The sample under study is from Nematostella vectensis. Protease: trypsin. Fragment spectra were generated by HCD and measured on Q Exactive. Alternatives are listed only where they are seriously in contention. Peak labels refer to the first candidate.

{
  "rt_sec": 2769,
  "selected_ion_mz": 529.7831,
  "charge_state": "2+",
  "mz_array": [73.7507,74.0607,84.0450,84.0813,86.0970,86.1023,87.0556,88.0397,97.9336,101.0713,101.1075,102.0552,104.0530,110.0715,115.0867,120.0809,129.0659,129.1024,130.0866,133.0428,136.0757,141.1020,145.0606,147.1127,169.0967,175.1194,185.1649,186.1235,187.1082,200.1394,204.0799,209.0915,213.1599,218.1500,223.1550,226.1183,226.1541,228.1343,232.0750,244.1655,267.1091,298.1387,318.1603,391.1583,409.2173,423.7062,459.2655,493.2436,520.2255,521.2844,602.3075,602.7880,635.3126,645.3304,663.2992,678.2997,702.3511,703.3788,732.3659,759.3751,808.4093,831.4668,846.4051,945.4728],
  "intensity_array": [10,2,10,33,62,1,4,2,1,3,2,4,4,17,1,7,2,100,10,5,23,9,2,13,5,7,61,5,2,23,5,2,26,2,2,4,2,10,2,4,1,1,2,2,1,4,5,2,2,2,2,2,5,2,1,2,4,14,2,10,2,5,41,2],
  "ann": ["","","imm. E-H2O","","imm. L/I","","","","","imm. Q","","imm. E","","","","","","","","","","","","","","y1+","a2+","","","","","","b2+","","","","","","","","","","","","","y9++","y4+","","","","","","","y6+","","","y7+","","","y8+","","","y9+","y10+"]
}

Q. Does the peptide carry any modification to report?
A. The answer is no.

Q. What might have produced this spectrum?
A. IVSGGGEGQVR
Estimated confidence: firm, 99%
Not ruled out: none

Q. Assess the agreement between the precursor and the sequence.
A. The m/z should be 529.7831 in theory, so the error is 0.0 ppm.

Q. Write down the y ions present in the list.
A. y1, y4, y6, y7, y8, y9 and y10.

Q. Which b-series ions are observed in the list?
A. b2.